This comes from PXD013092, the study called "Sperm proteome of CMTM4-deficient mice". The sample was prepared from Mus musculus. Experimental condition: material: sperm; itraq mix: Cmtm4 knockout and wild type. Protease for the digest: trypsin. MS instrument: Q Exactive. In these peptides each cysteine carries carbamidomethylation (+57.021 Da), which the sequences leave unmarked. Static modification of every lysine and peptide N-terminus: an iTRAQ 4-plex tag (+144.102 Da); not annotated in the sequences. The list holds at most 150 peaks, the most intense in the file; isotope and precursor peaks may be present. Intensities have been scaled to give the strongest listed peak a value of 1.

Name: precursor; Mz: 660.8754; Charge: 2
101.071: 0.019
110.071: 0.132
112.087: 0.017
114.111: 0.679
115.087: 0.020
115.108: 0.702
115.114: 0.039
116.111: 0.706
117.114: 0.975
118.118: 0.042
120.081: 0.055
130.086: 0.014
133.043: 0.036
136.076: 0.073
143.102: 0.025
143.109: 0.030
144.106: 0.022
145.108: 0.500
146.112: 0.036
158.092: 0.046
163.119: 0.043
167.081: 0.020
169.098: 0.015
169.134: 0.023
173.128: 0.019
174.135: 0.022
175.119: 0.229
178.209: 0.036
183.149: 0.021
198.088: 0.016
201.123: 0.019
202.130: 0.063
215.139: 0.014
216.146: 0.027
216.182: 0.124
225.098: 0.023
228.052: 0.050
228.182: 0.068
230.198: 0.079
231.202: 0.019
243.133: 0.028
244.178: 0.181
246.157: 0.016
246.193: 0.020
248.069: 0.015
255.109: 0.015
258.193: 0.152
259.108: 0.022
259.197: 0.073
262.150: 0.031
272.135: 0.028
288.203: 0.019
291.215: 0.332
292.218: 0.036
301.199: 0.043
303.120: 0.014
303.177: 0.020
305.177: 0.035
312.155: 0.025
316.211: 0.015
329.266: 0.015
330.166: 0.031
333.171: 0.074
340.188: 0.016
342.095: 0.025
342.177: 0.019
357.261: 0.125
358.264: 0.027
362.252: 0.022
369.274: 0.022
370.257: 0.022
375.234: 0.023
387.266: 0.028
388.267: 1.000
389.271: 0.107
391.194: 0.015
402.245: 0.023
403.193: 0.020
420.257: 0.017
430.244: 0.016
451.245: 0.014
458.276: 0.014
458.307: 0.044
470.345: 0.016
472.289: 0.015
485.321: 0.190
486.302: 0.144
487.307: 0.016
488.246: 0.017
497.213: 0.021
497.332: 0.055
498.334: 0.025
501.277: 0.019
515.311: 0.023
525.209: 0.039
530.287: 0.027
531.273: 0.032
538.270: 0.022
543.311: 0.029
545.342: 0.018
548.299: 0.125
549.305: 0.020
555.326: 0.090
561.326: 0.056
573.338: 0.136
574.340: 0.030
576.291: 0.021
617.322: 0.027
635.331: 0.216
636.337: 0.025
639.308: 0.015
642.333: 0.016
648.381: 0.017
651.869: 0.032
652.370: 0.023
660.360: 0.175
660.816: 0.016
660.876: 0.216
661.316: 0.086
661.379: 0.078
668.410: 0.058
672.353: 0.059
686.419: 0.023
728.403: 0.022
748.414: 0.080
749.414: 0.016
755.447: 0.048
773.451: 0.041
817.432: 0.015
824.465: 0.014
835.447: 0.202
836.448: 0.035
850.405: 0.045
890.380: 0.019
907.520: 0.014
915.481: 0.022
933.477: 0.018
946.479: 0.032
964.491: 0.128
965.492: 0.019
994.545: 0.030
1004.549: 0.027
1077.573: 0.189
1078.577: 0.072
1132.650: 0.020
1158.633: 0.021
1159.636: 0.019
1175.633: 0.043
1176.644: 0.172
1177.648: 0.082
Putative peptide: VLESLSCPK, probability 99%
Mods: only the fixed ones; Elemental formula: C52[13C]6H101N13[15N]2O17S; Calculated monoisotopic mass: 1319.7363 Da; Precursor error: -0.0 ppm; Matched intensity: 70%; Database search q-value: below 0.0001; Protein match: GDH/6PGL endoplasmic bifunctional protein (H6pd, Q8CFX1); Protein's organism: Mus musculus; Residues the ladder does not order: none
Peak labels: 114.111 reporter | 115.108 reporter | 115.114 reporter | 116.111 reporter | 117.114 reporter | 118.118 reporter isotope | 133.043 imm. C(cam) | 145.108 intact tag | 146.112 intact tag isotope | 173.128 int. SL-CO | 201.123 int. SL | 215.139 int. LE-CO | 216.182 a1 | 243.133 int. LE | 244.178 b1 | 248.069 int. SC | 291.215 y1 | 292.218 y1 isotope | 312.155 int. LES-H2O | 329.266 a2 | 330.166 int. LES | 357.261 b2 | 358.264 b2 isotope | 370.257 y2-H2O | 388.267 y2 | 389.271 y2 isotope | 458.307 a3 | 486.302 b3 | 487.307 b3 isotope | 530.287 y8-H2O^2+ | 531.273 y3-NH3 | 545.342 a4 | 548.299 y3 | 549.305 y3 isotope | 555.326 b4-H2O | 573.338 b4 | 574.340 b4 isotope | 617.322 y4-H2O | 635.331 y4 | 636.337 y4 isotope | 651.869 parent-H2O^2+ | 652.370 parent-H2O^2+ isotope | 660.876 parent^2+ | 661.379 parent^2+ isotope | 668.410 b5-H2O | 686.419 b5 | 748.414 y5 | 749.414 y5 isotope | 755.447 b6-H2O | 773.451 b6 | 817.432 y6-H2O | 835.447 y6 | 836.448 y6 isotope | 915.481 b7-H2O | 933.477 b7 | 946.479 y7-H2O | 964.491 y7 | 965.492 y7 isotope | 1077.573 y8 | 1078.577 y8 isotope